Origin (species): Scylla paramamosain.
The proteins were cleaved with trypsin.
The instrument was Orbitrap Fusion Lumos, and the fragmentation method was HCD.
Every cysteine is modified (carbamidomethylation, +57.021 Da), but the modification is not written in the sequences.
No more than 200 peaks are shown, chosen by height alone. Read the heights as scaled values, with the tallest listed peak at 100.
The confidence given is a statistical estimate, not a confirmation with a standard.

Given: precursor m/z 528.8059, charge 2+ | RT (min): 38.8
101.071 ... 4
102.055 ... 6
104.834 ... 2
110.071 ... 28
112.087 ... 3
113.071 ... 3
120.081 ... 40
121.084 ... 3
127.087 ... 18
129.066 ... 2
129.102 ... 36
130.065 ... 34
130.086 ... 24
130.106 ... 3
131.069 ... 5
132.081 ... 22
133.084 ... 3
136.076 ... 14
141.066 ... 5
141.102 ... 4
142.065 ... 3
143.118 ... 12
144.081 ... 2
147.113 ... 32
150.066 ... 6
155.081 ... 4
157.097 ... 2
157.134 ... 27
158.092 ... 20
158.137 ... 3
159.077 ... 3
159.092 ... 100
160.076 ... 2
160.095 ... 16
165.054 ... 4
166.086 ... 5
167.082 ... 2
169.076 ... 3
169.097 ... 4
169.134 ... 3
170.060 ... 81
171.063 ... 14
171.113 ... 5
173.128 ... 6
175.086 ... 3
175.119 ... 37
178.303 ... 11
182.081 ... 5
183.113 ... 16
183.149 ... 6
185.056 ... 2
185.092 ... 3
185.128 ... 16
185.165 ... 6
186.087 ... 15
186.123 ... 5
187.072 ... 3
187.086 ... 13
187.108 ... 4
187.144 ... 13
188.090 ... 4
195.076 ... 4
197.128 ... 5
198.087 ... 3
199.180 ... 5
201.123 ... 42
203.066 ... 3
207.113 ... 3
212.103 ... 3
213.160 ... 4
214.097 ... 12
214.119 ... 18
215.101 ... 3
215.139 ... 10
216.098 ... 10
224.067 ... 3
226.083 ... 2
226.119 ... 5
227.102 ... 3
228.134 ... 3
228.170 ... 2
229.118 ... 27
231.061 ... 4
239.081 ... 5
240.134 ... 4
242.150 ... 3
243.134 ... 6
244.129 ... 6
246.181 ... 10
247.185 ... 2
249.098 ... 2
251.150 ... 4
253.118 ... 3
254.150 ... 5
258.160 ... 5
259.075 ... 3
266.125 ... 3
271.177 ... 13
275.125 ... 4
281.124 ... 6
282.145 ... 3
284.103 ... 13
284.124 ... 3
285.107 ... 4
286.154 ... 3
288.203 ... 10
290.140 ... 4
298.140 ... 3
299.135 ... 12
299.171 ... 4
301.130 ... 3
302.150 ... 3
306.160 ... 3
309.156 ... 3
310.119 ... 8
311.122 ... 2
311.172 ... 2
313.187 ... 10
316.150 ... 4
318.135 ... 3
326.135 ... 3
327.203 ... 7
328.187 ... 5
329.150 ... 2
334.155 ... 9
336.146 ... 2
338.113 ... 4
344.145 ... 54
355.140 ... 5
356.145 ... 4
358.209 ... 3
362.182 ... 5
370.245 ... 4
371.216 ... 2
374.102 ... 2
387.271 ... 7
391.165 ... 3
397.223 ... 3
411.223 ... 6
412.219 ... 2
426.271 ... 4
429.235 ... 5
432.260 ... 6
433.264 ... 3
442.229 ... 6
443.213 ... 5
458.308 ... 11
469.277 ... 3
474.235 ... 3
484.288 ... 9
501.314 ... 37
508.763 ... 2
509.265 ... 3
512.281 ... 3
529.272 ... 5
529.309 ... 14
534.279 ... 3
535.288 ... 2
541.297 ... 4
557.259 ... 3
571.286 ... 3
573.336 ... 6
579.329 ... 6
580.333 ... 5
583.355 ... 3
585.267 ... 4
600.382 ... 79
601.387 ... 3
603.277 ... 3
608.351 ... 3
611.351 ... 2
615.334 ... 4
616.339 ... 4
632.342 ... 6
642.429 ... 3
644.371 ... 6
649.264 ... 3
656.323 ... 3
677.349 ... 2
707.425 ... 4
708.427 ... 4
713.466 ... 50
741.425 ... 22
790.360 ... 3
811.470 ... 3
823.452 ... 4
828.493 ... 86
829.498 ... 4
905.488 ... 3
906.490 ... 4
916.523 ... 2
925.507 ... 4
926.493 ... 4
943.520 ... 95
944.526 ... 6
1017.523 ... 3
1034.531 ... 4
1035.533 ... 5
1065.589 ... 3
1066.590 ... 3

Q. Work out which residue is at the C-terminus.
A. Arginine, i.e. R.

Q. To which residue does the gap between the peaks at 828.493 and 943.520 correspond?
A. The gap equals 115.027 and corresponds to aspartate (D), which has a residue mass of 115.027.

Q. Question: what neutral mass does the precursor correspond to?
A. The neutral mass is 1055.597 Da, from (m/z − 1.00728) × 2.

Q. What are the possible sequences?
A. {"IDDIVNVIR": "99%"}

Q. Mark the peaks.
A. [(112.087, "imm(R-NH3)"), (158.092, "y1-NH3"), (175.119, "y1"), (201.123, "a2"), (229.118, "b2"), (271.177, "y2-NH3"), (288.203, "y2"), (313.187, "internal-VNV"), (316.150, "a3"), (326.135, "b3-H2O"), (327.203, "internal-IVN"), (328.187, "internal-DIV"), (344.145, "b3"), (370.245, "y3-NH3"), (387.271, "y3"), (426.271, "internal-IVNV"), (442.229, "internal-DIVN"), (443.213, "internal-DDIV"), (484.288, "y4-NH3"), (501.314, "y4"), (583.355, "y5-NH3"), (600.382, "y5"), (601.387, "y5 iso1"), (713.466, "y6"), (811.470, "y7-NH3"), (828.493, "y7"), (829.498, "y7 iso1"), (925.507, "y8-H2O"), (926.493, "y8-NH3"), (943.520, "y8"), (944.526, "y8 iso1")]

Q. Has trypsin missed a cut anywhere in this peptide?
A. Zero.

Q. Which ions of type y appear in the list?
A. y1, y2, y3, y4, y5, y6, y7 and y8.

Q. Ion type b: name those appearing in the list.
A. b2 and b3.

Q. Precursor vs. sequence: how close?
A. The m/z calculates to 528.8060, so the error is -0.2 ppm.